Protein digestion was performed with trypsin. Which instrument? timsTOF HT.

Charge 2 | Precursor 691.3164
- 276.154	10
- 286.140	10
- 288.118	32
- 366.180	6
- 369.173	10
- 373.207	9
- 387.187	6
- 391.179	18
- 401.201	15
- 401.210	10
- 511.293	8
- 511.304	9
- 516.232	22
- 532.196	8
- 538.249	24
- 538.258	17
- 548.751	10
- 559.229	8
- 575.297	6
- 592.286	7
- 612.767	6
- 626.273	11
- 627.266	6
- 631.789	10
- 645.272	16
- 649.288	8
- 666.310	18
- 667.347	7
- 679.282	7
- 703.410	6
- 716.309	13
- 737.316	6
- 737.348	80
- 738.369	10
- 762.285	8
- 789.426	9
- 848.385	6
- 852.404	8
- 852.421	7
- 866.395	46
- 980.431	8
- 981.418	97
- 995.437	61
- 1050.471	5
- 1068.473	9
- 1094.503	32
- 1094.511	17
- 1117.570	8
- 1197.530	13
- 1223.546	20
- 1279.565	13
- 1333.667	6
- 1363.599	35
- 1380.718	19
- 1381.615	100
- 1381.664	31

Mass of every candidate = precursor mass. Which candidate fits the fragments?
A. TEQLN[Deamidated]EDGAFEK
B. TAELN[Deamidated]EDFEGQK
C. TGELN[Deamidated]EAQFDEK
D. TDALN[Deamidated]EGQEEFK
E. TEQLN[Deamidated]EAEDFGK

TGELN[Deamidated]EAQFDEK, choice C. The b and y ion matches total 3 for A, 0 for B, 15 for C, 9 for D and 2 for E.

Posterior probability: 0.99
Peak assignments: 1381.615 parent | 981.418 y8 | 737.348 y6 | 866.395 y7 | 288.118 b3 | 1094.503 y9 | 538.249 y4 | 516.232 b5 | 1223.546 y10 | 391.179 y3 | 666.310 y5 | 645.272 b6 | 401.201 b4 | 716.309 b7 | 631.789 y11-18^2+ | 369.173 y6^2+ | 276.154 y2 | 373.207 a4 | 649.288 y5-17 | 848.385 y7-18 | 627.266 b6-18